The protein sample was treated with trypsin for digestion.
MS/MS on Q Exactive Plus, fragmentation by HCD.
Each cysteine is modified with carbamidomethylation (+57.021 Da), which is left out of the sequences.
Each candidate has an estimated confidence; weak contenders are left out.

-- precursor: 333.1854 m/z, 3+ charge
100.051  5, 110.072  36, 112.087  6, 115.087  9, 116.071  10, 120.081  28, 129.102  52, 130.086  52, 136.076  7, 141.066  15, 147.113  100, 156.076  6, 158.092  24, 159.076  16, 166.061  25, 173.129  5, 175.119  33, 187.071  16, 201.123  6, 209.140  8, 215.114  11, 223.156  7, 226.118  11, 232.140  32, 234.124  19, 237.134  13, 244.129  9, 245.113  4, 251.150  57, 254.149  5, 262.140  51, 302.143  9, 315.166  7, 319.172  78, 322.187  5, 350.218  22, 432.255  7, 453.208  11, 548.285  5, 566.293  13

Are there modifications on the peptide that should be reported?
None to report.

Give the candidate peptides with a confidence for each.
IHVTDLSGR, 99%

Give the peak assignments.
y1+ (175.119), y2+ (232.140), y3+ (319.172), y4+ (432.255), b2+ (251.150), b3+ (350.218), b5+ (566.293), y1-NH3+ (158.092), y2-NH3+ (215.114), y3-NH3+ (302.143), b5-H2O+ (548.285), a2+ (223.156), HVTD internal (453.208), immonium H (110.072), immonium R-NH3 (112.087)

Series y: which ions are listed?
y1, y2, y3 and y4.

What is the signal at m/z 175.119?
Peak at m/z 175.119, assigned y1+: the last residue (R), charge 1+.